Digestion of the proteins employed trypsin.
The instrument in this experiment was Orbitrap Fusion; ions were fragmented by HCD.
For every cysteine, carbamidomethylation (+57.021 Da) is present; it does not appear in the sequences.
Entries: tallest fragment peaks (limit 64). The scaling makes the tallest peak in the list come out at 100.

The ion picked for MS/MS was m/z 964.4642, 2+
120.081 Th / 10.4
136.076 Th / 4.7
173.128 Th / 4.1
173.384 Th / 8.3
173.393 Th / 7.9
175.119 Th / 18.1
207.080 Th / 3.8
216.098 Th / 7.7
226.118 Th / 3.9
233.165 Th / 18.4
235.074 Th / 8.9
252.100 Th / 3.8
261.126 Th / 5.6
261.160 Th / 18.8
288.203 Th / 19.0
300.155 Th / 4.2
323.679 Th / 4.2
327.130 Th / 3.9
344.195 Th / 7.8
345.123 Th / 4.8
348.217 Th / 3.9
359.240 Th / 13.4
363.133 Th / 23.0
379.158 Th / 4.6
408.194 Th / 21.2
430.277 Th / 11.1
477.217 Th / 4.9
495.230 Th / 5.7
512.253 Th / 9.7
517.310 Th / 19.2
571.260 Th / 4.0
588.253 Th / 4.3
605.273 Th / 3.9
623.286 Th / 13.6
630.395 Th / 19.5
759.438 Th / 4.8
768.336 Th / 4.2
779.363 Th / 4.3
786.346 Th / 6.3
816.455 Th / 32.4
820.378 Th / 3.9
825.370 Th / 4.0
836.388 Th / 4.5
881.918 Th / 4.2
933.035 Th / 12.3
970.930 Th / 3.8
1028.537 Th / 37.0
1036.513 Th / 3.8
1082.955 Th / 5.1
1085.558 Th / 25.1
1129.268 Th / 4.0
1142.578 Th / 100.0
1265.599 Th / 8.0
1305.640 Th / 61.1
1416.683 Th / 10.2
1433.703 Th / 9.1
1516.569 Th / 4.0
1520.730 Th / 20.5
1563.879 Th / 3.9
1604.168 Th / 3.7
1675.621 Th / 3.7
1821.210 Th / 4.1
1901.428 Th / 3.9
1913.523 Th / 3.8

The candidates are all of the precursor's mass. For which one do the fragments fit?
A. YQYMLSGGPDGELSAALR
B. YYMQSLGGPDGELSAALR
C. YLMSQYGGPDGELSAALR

The peptide is YLMSQYGGPDGELSAALR (C). The matched b and y ions number 12 for A, 13 for B and 18 for C.

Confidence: 99%
Annotated peaks: y12 = 1142.578; y13 = 1305.640; y10 = 1028.537; y8 = 816.455; y11 = 1085.558; b3 = 408.194; y15 = 1520.730; y6 = 630.395; y5 = 517.310; y2 = 288.203; y1 = 175.119; b5 = 623.286; y3 = 359.240; y4 = 430.277; y14-NH3 = 1416.683; y14 = 1433.703; int SQ = 216.098; b6 = 786.346; b4 = 495.230; b4-H2O = 477.217; y7 = 759.438; imm(Y) = 136.076; int SQY = 379.158; b6-H2O = 768.336; int GEL = 300.155; b5-H2O = 605.273; int GGPD = 327.130